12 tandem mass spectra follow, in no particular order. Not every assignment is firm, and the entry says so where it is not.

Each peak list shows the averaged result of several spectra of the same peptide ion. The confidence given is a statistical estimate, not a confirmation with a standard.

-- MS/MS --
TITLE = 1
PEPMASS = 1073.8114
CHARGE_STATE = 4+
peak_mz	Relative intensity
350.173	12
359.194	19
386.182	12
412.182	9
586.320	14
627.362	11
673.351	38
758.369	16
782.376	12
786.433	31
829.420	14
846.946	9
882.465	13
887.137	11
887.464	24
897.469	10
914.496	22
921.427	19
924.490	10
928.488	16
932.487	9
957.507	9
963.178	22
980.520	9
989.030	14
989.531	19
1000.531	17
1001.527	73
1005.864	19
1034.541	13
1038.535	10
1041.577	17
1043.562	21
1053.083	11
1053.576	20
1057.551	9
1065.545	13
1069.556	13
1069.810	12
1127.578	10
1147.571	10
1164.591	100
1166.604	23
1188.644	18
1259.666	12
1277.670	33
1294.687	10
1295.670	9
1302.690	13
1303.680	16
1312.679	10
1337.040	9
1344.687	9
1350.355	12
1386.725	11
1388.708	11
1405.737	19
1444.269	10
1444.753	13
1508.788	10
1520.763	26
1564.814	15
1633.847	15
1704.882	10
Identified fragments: 359.194 is y3 +DPK | 586.320 is y5 +NL | 673.351 is y6 +S | 786.433 is y7 +L | 914.496 is y8 +Q | 1001.527 is y9 +S | 1164.591 is y10 +Y | 1277.670 is y11 +L | 1405.737 is y12 +Q | 1520.763 is y13 +D | 1633.847 is y14 +L | 1704.882 is y15 +A | 386.182 is b3 +HFT | 627.362 is b5 +LK | 829.420 is b7 +SD | 928.488 is b8 +V | 1041.577 is b9 +L | 1188.644 is b10 +F | 1302.690 is b11 +N | 846.946 is b14 2+ +FN(+0.98)K | 882.465 is b15 2+ +A | 989.531 is b17 2+ +TL | 1053.576 is b18 2+ +K | 1166.604 is b20 2+ +PE | 1294.687 is b23 2+ +GQA | 887.137 is b24 3+ +A | 1386.725 is b25 2+ +L | 1444.269 is b26 2+ +D | 963.178 is b26 3+ | 1005.864 is b27 3+ +Q | 1043.562 is b28 3+ +L | 1350.355 is b36 3+ | 897.469 is y8-NH3 | 1147.571 is y10-NH3 | 1259.666 is y11-H2O | 1388.708 is y12-NH3 | 924.490 is b16-NH3 2+ | 980.520 is b17-H2O 2+ | 1069.556 is p-NH3 4+ | 412.182 is internal PEGQ | 887.464 is b24 3+ isotope | 1069.810 is p-NH3 4+ isotope | 1303.680 is b11 isotope | 1444.753 is b26 2+ isotope
Match: HFTLKSDVLFNFN(+0.98)KATLKPEGQAALDQLYSQLSNLDPK
Match confidence: 0.55
Could also be: HFTLKSDVLFN(+0.98)FNKATLKPEGQAALDQLYSQLSNLDPK, probability 0.40

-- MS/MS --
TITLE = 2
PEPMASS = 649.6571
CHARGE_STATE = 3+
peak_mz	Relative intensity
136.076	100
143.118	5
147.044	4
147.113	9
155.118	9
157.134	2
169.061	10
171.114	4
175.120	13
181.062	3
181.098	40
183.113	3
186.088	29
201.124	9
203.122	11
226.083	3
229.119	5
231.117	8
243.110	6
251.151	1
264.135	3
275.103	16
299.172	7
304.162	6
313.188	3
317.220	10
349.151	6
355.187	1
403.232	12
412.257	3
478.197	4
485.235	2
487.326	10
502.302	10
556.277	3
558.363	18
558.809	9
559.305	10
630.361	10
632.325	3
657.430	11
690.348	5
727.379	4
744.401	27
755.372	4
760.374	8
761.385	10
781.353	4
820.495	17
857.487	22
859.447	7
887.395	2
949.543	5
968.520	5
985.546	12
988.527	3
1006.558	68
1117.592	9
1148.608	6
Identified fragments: 175.120 is y1 +R | 304.162 is y2 +E | 403.232 is y3 +V | 502.302 is y4 +V | 630.361 is y5 +Q | 744.401 is y6 +N | 857.487 is y7 +L | 985.546 is y8 +Q | 1148.608 is y9 +Y | 186.088 is b2 +GQ | 299.172 is b3 +I | 556.277 is b5 +QE | 727.379 is y6-NH3 | 968.520 is y8-NH3 | 169.061 is b2-NH3 | 781.353 is b7-H2O | 201.124 is internal VE-CO | 229.119 is internal VE | 243.110 is internal NQ | 136.076 is imm Y
Match: GQIQEN(+0.98)QYQLNQVVER
Match confidence: 0.99
Intensity explained: 46%

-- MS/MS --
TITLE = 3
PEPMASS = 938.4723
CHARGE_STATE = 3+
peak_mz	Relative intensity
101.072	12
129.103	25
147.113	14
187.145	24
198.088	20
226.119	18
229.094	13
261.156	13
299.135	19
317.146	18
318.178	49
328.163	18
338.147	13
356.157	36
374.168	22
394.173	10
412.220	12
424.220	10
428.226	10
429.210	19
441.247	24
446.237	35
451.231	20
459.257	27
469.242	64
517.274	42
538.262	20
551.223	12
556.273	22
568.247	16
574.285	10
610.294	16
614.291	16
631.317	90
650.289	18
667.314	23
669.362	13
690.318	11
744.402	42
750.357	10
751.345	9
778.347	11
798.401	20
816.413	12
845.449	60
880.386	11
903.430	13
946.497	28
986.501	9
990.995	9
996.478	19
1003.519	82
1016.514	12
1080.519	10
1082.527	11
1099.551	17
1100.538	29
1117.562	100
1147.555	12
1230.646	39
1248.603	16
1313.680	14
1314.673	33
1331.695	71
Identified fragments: 147.113 is y1 +K | 261.156 is y2 +N | 318.178 is y3 +G | 446.237 is y4 +Q | 517.274 is y5 +A | 631.317 is y6 +N | 744.402 is y7 +I | 845.449 is y8 +T | 946.497 is y9 +T | 1003.519 is y10 +G | 1117.562 is y11 +N | 1230.646 is y12 +L | 1331.695 is y13 +T | 317.146 is b4 | 374.168 is b5 +G | 574.285 is b7 +IS | 816.413 is b9 +LE | 129.103 is y1-H2O | 428.226 is y4-H2O | 429.210 is y4-NH3 | 614.291 is y6-NH3 | 986.501 is y10-NH3 | 1099.551 is y11-H2O | 1100.538 is y11-NH3 | 1313.680 is y13-H2O | 1314.673 is y13-NH3 | 990.995 is y20-NH3 2+ | 198.088 is b3-H2O | 299.135 is b4-H2O | 356.157 is b5-H2O | 469.242 is b6-H2O | 556.273 is b7-H2O | 669.362 is b8-H2O | 798.401 is b9-H2O | 226.119 is internal PQ | 229.094 is internal NN | 328.163 is internal NNV | 610.294 is internal PQGNNV | 101.072 is imm Q
Match: GSATGISLEGPQGNNVTLNGTTINAQGNK
Match confidence: 0.99
Intensity explained: 76%

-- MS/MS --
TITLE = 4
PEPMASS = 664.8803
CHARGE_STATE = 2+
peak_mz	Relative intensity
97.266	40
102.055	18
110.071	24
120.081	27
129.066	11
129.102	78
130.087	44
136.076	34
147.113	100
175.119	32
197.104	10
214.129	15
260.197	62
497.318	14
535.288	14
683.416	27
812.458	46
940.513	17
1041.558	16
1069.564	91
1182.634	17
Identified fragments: 147.113 is y1 +K | 260.197 is y2 +I | 214.129 is b2 +GR | 497.318 is b5 +GLI | 683.416 is b7 +SV | 812.458 is b8 +E | 940.513 is b9 +Q | 1069.564 is b10 +E | 535.288 is b10 2+ | 1182.634 is b11 +I | 129.102 is y1-H2O | 130.087 is y1-NH3 | 1041.558 is y9-NH3 | 197.104 is b2-NH3 | 102.055 is imm E
Match: GRGLISVEQEIK
Match confidence: 0.99
Intensity explained: 77%

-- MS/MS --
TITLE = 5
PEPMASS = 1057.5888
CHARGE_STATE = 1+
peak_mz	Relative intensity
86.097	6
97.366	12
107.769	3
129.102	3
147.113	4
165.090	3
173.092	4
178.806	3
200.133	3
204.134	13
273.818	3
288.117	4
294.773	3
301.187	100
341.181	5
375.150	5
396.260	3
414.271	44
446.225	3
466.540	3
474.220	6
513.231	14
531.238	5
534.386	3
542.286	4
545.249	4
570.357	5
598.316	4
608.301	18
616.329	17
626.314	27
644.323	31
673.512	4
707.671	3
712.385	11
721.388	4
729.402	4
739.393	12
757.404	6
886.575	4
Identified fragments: 147.113 is y1 +K | 204.134 is y2 +G | 301.187 is y3 +P | 414.271 is y4 +L | 570.357 is y6 +GV | 545.249 is b6 | 644.323 is b7 +V | 757.404 is b8 +L | 129.102 is y1-H2O | 396.260 is y4-H2O | 626.314 is b7-H2O | 739.393 is b8-H2O | 616.329 is a7 | 729.402 is a8 | 288.117 is internal TEG | 375.150 is internal STEG | 86.097 is imm L/I
Match: GISTEGVLPGK
Match confidence: 0.99
Intensity explained: 70%

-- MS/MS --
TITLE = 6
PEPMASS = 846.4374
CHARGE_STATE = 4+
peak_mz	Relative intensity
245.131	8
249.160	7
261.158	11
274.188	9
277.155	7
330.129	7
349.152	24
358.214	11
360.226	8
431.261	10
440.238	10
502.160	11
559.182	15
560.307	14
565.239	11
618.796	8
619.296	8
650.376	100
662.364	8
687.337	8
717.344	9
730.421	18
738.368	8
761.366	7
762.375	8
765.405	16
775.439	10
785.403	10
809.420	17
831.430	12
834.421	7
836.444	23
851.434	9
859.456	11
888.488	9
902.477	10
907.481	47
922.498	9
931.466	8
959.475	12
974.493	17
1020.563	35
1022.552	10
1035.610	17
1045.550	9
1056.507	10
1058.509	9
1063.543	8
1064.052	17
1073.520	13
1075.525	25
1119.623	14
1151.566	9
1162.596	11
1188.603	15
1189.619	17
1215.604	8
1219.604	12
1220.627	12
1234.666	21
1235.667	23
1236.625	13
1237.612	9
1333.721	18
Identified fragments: 440.238 is y3 +HQR | 650.376 is y5 +PI | 765.405 is y6 +D | 836.444 is y7 +A | 907.481 is y8 +A | 1020.563 is y9 +I | 1119.623 is y10 +V | 560.307 is y10 2+ | 1234.666 is y11 +D | 1333.721 is y12 +V | 888.488 is y16 2+ | 974.493 is y27 3+ | 349.152 is b3 +GQY | 330.129 is internal EEA | 1235.667 is y11 isotope
Match: GQYLTPSEHN(+0.98)PVGLLEEALVDVIAADPIHQR
Match confidence: 0.90
Intensity explained: 42%

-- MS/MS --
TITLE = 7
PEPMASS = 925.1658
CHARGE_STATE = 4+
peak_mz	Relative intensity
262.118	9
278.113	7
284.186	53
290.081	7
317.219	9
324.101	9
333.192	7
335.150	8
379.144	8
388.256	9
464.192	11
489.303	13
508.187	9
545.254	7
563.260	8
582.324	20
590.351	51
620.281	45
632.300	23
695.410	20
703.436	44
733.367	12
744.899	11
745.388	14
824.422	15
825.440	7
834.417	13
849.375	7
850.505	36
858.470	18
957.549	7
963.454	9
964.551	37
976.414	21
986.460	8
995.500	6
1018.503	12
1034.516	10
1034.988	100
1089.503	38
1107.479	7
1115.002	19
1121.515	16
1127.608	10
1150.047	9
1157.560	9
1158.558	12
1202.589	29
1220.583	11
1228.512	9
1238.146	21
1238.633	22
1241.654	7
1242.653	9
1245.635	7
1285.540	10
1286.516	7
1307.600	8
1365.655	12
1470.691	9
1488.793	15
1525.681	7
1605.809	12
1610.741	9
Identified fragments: 317.219 is y3 +GLK | 388.256 is y4 +A | 489.303 is y5 +T | 590.351 is y6 +T | 703.436 is y7 +I | 850.505 is y8 +F | 964.551 is y9 +N | 1127.608 is y10 +Y | 1228.512 is b23 2+
Match: GNTSLYDHNDN(+0.98)TSDYSKN(+0.98)GAGIEN(+0.98)YNFITTAGLK
Match confidence: 0.20
Could also be: GN(+0.98)TSLYDHNDNTSDYSKN(+0.98)GAGIEN(+0.98)YNFITTAGLK, probability 0.15; GNTSLYDHN(+0.98)DNTSDYSKN(+0.98)GAGIEN(+0.98)YNFITTAGLK, probability 0.15; GN(+0.98)TSLYDHNDN(+0.98)TSDYSKN(+0.98)GAGIENYNFITTAGLK, probability 0.05

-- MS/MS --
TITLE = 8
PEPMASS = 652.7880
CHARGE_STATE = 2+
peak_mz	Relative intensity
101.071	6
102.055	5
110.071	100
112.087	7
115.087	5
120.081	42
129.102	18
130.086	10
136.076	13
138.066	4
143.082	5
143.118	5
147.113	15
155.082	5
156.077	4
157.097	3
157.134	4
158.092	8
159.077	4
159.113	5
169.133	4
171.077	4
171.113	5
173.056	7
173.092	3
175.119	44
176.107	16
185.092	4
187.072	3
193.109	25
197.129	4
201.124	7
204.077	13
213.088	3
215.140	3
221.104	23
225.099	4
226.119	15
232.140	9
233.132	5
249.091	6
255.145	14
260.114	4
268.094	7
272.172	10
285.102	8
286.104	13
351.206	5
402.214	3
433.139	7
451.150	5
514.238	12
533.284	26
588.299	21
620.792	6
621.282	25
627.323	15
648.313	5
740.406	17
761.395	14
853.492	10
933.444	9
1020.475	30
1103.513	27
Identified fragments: 175.119 is y1 +R | 272.172 is y2 +P | 533.284 is y4 +NF | 648.313 is y5 +D | 761.395 is y6 +I | 933.444 is y8 +GD | 1020.475 is y9 +S | 285.102 is b2 +HM(+15.99) | 158.092 is y1-NH3 | 255.145 is y2-NH3 | 402.214 is y3-NH3 | 1103.513 is y10-CH4SO | 221.104 is b2-CH4SO | 620.792 is p-CH4SO 2+ | 173.056 is internal GD | 110.071 is imm H | 112.087 is imm R-NH3 | 120.081 is imm F
Match: HM(+15.99)SGDIDNFPR
Match confidence: 0.99
Intensity explained: 50%

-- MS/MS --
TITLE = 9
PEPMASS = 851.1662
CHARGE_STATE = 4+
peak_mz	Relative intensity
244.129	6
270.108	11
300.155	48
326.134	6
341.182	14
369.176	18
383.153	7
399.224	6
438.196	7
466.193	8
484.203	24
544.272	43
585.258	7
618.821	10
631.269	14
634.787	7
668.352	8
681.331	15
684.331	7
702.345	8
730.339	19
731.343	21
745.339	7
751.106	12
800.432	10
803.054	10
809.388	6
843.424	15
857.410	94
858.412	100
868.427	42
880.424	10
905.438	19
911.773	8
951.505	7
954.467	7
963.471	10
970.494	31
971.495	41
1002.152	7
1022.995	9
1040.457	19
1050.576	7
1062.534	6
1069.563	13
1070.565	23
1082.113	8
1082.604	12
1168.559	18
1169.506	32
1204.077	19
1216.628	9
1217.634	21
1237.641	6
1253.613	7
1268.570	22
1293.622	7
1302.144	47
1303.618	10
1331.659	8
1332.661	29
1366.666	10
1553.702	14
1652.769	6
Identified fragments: 544.272 is y5 | 681.331 is y6 +H | 809.388 is y7 +Q | 880.424 is y8 +A | 1040.457 is y9 +C(+57.02) | 1169.506 is y10 +E | 585.258 is y10 2+ | 1268.570 is y11 +V | 634.787 is y11 2+ | 1553.702 is y14 +GEV | 1652.769 is y15 +V | 954.467 is y18 2+ +GVV | 1022.995 is y19 2+ +H | 1168.559 is y22 2+ +GSF | 1204.077 is y23 2+ +A | 803.054 is y23 3+ | 1253.613 is y24 2+ +V | 1302.144 is y25 2+ +P | 868.427 is y25 3+ | 1366.666 is y26 2+ +E | 963.471 is y28 3+ +GV | 300.155 is b3 +GLE | 399.224 is b4 +V | 244.129 is y2-H2O | 1293.622 is y25-NH3 2+
Match: GLEVDGVEPVAGSFHGVVVGEVVEC(+57.02)AQHPNADK
Match confidence: 0.99
Intensity explained: 38%

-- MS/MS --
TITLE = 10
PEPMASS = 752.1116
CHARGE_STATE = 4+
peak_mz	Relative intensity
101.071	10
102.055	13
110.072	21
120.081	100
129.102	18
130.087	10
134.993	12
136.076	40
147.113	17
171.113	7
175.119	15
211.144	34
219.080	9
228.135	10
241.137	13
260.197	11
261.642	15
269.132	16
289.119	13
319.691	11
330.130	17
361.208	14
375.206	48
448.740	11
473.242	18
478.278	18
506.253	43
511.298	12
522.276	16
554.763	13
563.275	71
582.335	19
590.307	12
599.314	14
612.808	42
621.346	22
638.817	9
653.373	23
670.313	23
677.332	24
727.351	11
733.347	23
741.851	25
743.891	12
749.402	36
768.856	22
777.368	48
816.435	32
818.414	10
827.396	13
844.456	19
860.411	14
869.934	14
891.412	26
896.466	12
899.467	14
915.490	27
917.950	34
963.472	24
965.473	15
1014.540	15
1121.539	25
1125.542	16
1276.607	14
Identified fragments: 147.113 is y1 +K | 260.197 is y2 +L | 511.298 is y4 +NH | 582.335 is y5 +A | 653.373 is y6 +A | 816.435 is y7 +Y | 963.472 is y8 +M(+15.99) | 1121.539 is y10 +SA | 670.313 is y12 2+ +AM(+15.99) | 891.412 is y16 2+ | 522.276 is b4 | 261.642 is b4 2+ | 621.346 is b5 +V | 749.402 is b6 +Q | 375.206 is b6 2+ | 896.466 is b7 +F | 448.740 is b7 2+ | 506.253 is b8 2+ +D | 1125.542 is b9 +N | 563.275 is b9 2+ | 612.808 is b10 2+ +V | 677.332 is b11 2+ +E | 741.851 is b12 2+ +E | 777.368 is b13 2+ +A | 129.102 is y1-H2O | 130.087 is y1-NH3 | 899.467 is y8-CH4SO | 554.763 is b9-NH3 2+ | 768.856 is b13-NH3 2+ | 219.080 is internal AM(+15.99) | 228.135 is internal VQ | 330.130 is internal EEA | 101.071 is imm Q | 102.055 is imm E | 110.072 is imm H | 120.081 is imm F | 136.076 is imm Y
Match: HRLDVQFDNVEEAIAM(+15.99)SAM(+15.99)YAANHLK
Match confidence: 0.99
Intensity explained: 69%

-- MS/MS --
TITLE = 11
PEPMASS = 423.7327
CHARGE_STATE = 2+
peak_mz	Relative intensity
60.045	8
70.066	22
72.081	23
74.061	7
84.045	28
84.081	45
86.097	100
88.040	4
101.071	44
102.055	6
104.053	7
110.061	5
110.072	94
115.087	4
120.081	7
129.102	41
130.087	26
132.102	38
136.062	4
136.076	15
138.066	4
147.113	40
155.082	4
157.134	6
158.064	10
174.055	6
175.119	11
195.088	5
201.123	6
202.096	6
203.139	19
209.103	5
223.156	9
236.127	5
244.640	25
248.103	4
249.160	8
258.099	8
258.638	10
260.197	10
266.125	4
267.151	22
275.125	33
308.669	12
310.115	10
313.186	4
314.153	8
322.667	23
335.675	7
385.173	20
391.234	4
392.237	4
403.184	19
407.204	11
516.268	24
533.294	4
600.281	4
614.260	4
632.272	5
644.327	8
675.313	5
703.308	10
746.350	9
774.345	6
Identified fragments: 132.102 is y1 +L | 203.139 is y2 +A | 275.125 is b2 +HH | 403.184 is b3 +Q | 516.268 is b4 +L | 258.638 is b4 2+ | 644.327 is b5 +Q | 322.667 is b5 2+ | 313.186 is y3-H2O | 385.173 is b3-H2O | 314.153 is b5-NH3 2+ | 84.045 is imm Q-NH3 | 86.097 is imm L/I | 101.071 is imm Q | 110.072 is imm H
Match: HHQLQAL
Match confidence: 0.98
Intensity explained: 48%

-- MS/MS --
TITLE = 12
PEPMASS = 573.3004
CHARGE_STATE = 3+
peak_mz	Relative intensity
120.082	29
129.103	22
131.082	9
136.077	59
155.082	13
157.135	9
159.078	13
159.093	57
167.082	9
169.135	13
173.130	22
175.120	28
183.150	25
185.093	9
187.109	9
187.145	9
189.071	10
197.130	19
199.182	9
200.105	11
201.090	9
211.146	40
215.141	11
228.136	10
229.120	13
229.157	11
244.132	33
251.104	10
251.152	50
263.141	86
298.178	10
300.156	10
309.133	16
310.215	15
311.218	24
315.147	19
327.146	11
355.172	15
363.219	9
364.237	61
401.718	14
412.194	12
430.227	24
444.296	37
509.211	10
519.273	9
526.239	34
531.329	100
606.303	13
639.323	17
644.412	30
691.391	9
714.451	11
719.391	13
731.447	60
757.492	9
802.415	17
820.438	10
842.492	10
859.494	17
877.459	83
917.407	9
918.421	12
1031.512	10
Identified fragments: 175.120 is y1 +R | 444.296 is y4 +GLV | 531.329 is y5 +S | 644.412 is y6 +L | 731.447 is y7 +S | 159.078 is b2 +GT | 327.146 is b3-H2O | 131.082 is a2 | 159.093 is imm W
Match: GTWQIDSAQSLSGLVR
Match confidence: 0.90
Intensity explained: 24%

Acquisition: The material is from Escherichia coli. Frag. method: HCD.